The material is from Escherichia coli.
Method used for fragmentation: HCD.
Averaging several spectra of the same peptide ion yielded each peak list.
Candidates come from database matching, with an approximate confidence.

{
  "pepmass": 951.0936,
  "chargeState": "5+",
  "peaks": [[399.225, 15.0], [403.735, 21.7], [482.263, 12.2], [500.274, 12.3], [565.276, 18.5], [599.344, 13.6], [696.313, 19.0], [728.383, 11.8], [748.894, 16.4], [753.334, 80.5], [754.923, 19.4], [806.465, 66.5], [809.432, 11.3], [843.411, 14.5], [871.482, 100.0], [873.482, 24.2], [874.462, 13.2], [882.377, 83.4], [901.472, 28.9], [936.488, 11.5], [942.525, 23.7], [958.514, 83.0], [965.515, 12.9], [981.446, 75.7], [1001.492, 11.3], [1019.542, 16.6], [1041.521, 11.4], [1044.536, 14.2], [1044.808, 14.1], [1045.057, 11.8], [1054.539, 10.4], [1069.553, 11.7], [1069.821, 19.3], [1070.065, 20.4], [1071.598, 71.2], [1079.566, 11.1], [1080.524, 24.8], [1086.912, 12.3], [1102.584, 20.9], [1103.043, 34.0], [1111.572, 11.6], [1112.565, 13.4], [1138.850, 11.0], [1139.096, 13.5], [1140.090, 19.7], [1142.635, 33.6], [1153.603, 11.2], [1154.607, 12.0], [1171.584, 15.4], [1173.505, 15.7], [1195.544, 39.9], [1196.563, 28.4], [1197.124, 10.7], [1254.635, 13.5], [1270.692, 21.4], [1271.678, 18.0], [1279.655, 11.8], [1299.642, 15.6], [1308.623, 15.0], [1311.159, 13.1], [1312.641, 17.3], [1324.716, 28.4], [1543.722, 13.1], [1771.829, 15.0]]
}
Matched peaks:
806.465	y(7)
403.735	y(7)(2+)
1079.566	y(9)
1279.655	y(11)
809.432	y(14)(2+)
901.472	y(16)(2+)
965.515	y(17)(2+)
1111.572	y(19)(2+)
1140.090	y(20)(2+)
1311.159	y(23)(2+)
1102.584	y(19)-18(2+)
1103.043	y(19)-17(2+)
1171.584	b(22)-18(2+)
Proposed sequence: AEFETTFADLGLKAPILEALNDLGYEKPSPIQAEC[+57.0215]IPHLLNGR
Probability correct: 0.60